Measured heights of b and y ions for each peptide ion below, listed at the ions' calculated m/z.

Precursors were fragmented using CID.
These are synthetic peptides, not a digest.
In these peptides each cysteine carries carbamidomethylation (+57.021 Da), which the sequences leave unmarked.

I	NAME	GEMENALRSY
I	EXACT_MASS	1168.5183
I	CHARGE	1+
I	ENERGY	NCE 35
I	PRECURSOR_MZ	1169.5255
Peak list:
425.214 : 3 = y3+,
447.154 : 1 = b4+,
538.298 : 3 = y4+,
561.197 : 1 = b5+,
609.336 : 5 = y5+,
632.234 : 5 = b6+,
723.378 : 45 = y6+,
745.319 : 3 = b7+,
852.421 : 3 = y7+,
901.420 : 30 = b8+,
983.461 : 100 = y8+,
988.452 : 13 = b9+,
1112.504 : 1 = y9+

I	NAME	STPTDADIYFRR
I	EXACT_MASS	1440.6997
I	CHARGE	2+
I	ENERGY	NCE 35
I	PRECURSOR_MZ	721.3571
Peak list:
286.140 : 1 = b3+,
331.220 : 1 = y2+,
387.187 : 1 = b4+,
470.754 : 75 = y7++,
478.288 : 2 = y3+,
502.214 : 2 = b5+,
528.267 : 3 = y8++,
573.251 : 2 = b6+,
627.317 : 100 = y10++,
634.301 : 3 = b11++,
641.352 : 8 = y4+,
688.278 : 17 = b7+,
754.436 : 61 = y5+,
801.362 : 2 = b8+,
869.463 : 2 = y6+,
940.500 : 5 = y7+,
964.426 : 1 = b9+,
1055.527 : 1 = y8+,
1111.494 : 1 = b10+,
1156.575 : 1 = y9+,
1253.627 : 18 = y10+,
1267.595 : 7 = b11+

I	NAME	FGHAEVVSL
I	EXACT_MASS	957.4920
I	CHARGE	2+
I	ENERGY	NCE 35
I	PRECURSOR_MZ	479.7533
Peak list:
205.097 : 1 = b2+,
207.100 : 1 = b4++,
219.134 : 85 = y2+,
318.202 : 4 = y3+,
321.156 : 2 = b6++,
342.156 : 1 = b3+,
370.690 : 12 = b7++,
377.708 : 2 = y7++,
406.219 : 16 = y8++,
413.193 : 2 = b4+,
414.206 : 75 = b8++,
417.271 : 3 = y4+,
542.236 : 3 = b5+,
546.313 : 1 = y5+,
617.350 : 1 = y6+,
641.304 : 10 = b6+,
740.373 : 100 = b7+,
754.409 : 1 = y7+,
811.431 : 2 = y8+,
827.405 : 46 = b8+

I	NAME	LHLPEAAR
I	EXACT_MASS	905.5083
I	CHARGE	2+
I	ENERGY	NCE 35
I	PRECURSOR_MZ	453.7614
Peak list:
175.119 : 2 = y1+,
231.147 : 1 = b4++,
246.156 : 1 = y2+,
251.150 : 65 = b2+,
272.148 : 1 = y5++,
317.193 : 3 = y3+,
328.690 : 1 = y6++,
331.187 : 1 = b6++,
364.234 : 74 = b3+,
366.706 : 1 = b7++,
397.219 : 28 = y7++,
446.236 : 1 = y4+,
461.287 : 1 = b4+,
543.289 : 100 = y5+,
590.330 : 2 = b5+,
656.373 : 89 = y6+,
661.367 : 1 = b6+,
732.404 : 2 = b7+,
793.432 : 1 = y7+

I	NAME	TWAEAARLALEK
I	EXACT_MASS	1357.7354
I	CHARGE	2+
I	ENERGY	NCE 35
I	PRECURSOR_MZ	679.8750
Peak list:
276.155 : 15 = y2+,
288.134 : 44 = b2+,
359.171 : 14 = b3+,
389.239 : 24 = y3+,
393.698 : 4 = b7++,
436.272 : 7 = y8++,
450.240 : 6 = b8++,
460.277 : 21 = y4+,
485.759 : 7 = b9++,
488.214 : 8 = b4+,
500.793 : 5 = y9++,
536.311 : 44 = y10++,
542.301 : 4 = b10++,
559.251 : 3 = b5+,
573.361 : 17 = y5+,
606.822 : 4 = b11++,
629.351 : 26 = y11++,
630.288 : 3 = b6+,
729.462 : 23 = y6+,
786.389 : 21 = b7+,
800.499 : 36 = y7+,
871.536 : 57 = y8+,
899.473 : 23 = b8+,
970.510 : 62 = b9+,
1000.579 : 44 = y9+,
1071.616 : 100 = y10+,
1083.595 : 86 = b10+,
1212.637 : 83 = b11+,
1257.695 : 1 = y11+